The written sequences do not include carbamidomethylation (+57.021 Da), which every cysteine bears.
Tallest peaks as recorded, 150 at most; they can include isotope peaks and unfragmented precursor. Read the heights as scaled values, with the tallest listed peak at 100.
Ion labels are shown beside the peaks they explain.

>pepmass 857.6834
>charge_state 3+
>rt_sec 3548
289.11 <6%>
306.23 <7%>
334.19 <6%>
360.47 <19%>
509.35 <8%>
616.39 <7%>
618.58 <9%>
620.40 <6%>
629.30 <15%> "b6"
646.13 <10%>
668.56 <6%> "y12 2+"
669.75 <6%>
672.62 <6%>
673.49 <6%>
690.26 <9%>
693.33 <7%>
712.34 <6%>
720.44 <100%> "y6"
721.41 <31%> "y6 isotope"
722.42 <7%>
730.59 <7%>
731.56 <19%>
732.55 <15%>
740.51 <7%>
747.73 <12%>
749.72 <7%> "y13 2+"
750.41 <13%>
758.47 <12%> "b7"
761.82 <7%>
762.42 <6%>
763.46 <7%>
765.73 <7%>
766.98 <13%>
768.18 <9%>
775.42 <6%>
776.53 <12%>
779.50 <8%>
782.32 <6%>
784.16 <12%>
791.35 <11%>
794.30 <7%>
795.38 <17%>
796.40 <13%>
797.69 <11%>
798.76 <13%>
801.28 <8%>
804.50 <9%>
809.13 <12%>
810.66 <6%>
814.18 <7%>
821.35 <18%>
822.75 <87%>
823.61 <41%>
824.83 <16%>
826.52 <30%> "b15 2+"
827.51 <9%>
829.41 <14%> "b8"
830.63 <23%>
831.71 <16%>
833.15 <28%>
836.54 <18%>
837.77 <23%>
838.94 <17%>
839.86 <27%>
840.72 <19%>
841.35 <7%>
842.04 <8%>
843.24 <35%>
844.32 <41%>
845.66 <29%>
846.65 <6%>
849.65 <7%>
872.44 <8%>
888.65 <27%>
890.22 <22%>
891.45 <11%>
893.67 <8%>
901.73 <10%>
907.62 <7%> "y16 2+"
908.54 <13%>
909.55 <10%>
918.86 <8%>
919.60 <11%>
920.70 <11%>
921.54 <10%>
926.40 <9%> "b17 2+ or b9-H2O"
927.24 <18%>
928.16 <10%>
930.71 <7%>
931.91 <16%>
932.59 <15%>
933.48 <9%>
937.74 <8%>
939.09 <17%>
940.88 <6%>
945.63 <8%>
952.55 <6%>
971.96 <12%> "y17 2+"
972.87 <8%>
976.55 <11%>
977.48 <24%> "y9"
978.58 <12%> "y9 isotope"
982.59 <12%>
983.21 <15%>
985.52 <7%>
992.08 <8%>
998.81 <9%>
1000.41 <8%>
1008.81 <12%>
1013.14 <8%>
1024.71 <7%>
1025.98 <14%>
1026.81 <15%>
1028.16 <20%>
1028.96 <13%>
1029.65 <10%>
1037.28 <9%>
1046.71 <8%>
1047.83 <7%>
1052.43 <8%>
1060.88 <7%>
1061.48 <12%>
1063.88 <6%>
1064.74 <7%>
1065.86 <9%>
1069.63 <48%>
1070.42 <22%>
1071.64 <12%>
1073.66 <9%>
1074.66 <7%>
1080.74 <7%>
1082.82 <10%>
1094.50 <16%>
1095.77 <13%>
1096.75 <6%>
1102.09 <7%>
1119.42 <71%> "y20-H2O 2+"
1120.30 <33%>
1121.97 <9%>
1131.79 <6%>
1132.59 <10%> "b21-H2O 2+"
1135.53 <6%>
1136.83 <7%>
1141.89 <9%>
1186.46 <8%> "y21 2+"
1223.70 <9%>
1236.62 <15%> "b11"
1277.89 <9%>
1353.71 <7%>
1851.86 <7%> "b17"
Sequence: AEDALEEADEYGDWGAEPGFEDR
Est. probability: 0.90
Modified residues: none
Chemical formula: C110H151N27O45
Precursor mass error: -2.9 ppm
Organism: Trypanosoma brucei
Observed mass: 2570.028 Da
Residues whose order the peaks leave open: A1-E2, D3-E6, D9-E10, G12-W14, A16-E17, P18-R23

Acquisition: The sample originates from Trypanosoma brucei brucei TREU927. Reduction (TCEP), alkylation (iodoacetamide), Lys-C and trypsin digestion, Sep-Pak tC18 cleanup; LC-MS/MS on LTQ Orbitrap Elite, 120,000 resolution MS1, ion trap fragmentation. Recorded for this sample: strain: TREU927; material: affinity-purified mitoribosomal small subunit assembly intermediate. The peptides result from digestion with trypsin. Data acquired on LTQ Orbitrap Elite. Low-resolution MS/MS; allow 0.5 m/z on fragment masses.